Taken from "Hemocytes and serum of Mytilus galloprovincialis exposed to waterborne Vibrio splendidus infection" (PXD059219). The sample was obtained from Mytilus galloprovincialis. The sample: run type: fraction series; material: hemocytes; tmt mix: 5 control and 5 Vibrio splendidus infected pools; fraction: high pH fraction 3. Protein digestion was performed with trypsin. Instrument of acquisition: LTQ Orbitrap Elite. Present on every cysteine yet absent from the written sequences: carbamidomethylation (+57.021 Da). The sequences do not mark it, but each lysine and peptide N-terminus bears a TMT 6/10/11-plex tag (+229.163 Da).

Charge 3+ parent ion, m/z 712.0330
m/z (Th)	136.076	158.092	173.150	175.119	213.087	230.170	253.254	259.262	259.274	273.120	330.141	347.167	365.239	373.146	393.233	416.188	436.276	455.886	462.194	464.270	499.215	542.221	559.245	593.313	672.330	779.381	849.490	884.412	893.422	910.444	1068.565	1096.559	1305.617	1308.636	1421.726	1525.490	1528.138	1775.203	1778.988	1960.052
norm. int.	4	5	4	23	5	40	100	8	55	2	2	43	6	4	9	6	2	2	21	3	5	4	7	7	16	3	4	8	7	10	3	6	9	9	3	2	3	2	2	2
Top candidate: YAEGENKPDLPN[+0.9840]GDR
Certainty: firm, 99%
Mods: deamidation on N12; Formula: C86[13C]8H146N22[15N]2O32; Monoisotopic mass: 2133.0744 Da; Error: +1.3 ppm; Matched intensity: 47%; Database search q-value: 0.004; Organism: Mytilus galloprovincialis; Order not fixed by the main ion series: G4-E5, P8-D9, G13-D14
Fragment ions:
mz,ion
347.167,y3
230.170,intact tag
175.119,y1
462.194,y4
672.330,y6
393.233,b1
884.412,y8
893.422,b6
559.245,y5
593.313,b3
365.239,a1
158.092,y1-NH3
136.076,imm(Y)
542.221,y5-NH3
464.270,b2
779.381,b5
330.141,y3-NH3
436.276,a2
273.120,y2-NH3